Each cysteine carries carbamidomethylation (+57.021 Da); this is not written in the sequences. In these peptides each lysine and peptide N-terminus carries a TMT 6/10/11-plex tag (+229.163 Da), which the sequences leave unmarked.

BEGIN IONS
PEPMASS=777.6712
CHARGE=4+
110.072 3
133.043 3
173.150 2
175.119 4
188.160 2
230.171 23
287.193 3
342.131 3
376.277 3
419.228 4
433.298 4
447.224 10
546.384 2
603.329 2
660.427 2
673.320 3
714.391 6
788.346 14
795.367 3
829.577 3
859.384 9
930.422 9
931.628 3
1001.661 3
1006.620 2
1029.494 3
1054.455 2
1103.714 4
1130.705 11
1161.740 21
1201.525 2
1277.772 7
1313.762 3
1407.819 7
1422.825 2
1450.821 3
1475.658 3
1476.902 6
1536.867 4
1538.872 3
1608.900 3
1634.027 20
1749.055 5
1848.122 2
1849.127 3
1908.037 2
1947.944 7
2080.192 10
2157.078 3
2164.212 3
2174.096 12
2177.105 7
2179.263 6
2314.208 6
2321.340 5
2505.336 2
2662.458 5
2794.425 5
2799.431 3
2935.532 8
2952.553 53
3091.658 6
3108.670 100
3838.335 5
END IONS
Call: GCPEDAAVCAVDKN[Deamidated]GSKNLGK - 98%
Molecular formula: C120[13C]16H227N31[15N]4O42S2; Calculated mass: 3106.6562 Da; Precursor mass error: -0.2 ppm; Share of listed intensity explained: 30%; Bonds covered: 15 of 20; Neutral mass: 3106.656 Da; Residues the ladder does not order: P3-E4, C9-A10, K13-N14, G15-K17
What each peak is: 133.043 = imm. C(cam); 230.171 = cleaved tag; 287.193 = b1; 342.131 = internal PED; 376.277 = y1; 419.228 = a2; 433.298 = y2; 447.224 = b2; 546.384 = y3; 660.427 = y4; 673.320 = b4; 788.346 = b5; 859.384 = b6; 930.422 = b7; 1029.494 = b8; 1161.740 = y7; 1634.027 = y9; 1749.055 = y10; 1848.122 = y11; 1849.127 = y11 isotope

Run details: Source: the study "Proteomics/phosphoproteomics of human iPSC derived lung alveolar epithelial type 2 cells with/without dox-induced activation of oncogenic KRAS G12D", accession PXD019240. The analysed material came from Homo sapiens. The sample: strain: iPSC line with NKX2-1 GFP and SFTPC tdTomato reporters; material: iPSC-derived alveolar epithelial type 2 cells; genotype: doxycycline-inducible KRAS G12D in AAVS1; extract: whole proteome; tmt mix: doxycycline vs vehicle. Digestion: trypsin. Analysis was carried out on Q Exactive HF-X. Multiply charged fragments may be listed at their singly charged m/z, since the data were charge-deconvoluted.